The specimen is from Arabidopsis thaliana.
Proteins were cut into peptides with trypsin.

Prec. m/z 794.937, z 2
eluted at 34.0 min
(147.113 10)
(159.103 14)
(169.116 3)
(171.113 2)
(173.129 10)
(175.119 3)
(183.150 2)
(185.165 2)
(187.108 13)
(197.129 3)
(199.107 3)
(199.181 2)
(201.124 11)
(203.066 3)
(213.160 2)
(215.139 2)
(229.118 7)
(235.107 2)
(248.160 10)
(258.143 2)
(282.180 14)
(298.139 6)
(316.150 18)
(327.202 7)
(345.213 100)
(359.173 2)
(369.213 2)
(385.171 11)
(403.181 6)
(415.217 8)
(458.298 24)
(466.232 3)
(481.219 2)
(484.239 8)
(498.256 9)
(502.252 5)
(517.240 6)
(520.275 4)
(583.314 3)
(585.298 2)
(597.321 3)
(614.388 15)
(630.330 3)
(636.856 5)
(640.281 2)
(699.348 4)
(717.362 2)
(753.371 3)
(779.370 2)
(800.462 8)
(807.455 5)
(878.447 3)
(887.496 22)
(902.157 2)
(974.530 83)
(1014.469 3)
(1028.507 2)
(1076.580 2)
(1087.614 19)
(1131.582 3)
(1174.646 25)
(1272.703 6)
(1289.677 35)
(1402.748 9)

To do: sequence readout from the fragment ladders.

Precursor neutral mass is 1587.859 Da (m/z 794.937, charge state 2+).

y series read C-terminus first; origin at water plus a proton (19.018):
y1 147.113: +128.095 = K
y2 248.160: +101.047 = T
y3 345.213: +97.053 = P
y4 458.298: +113.085 = L/I
y ion 614.388: +156.090 = tentatively R, or G + V, order unknown
y ion 800.462: +186.074 = W
y ion 887.496: +87.034 = S
y ion 974.530: +87.034 = S
y ion 1087.614: +113.084 = L/I
y ion 1174.646: +87.032 = S
y ion 1289.677: +115.031 = D
y ion 1402.748: +113.071 = L/I
Delta mass, final y ion to intact peptide (MH+): 186.12 = tentatively S + V, order unknown

In the b series, reading runs from the N-terminus and begins at a proton (1.007):
b2 187.108: +186.101 = tentatively S + V, order unknown
b4 415.217: +228.109 = tentatively D + L/I, or E + V, or M + P, order unknown
b5 502.252: +87.035 = S

Putting the steps together: {186.101}LDSLSSW{156.090}LPTK. This is not a full sequence. Read L as L or I.

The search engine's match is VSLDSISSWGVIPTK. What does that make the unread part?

- VS: calculated 186.100, observed 186.101
- GV: calculated 156.090, observed 156.090
The whole peptide comes to 1587.851 Da, against 1587.859 measured.

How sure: 99%
Marked peaks: 147.113 y1, 248.160 y2, 345.213 y3, 458.298 y4, 614.388 y6, 800.462 y7, 887.496 y8, 974.530 y9, 1087.614 y10, 1174.646 y11, 1289.677 y12, 1402.748 y13, 187.108 b2, 415.217 b4, 502.252 b5, 327.202 y3-H2O, 282.180 b3-H2O, 484.239 b5-H2O, 597.321 b6-H2O, 171.113 PT-CO internal, 173.129 SL-CO internal, 185.165 VI-CO internal, 199.107 PT internal, 201.124 SL internal, 203.066 DS internal, 213.160 VI internal, 229.118 LD internal, 298.139 SLD-H2O internal, 316.150 SLD internal, 403.181 SLDS internal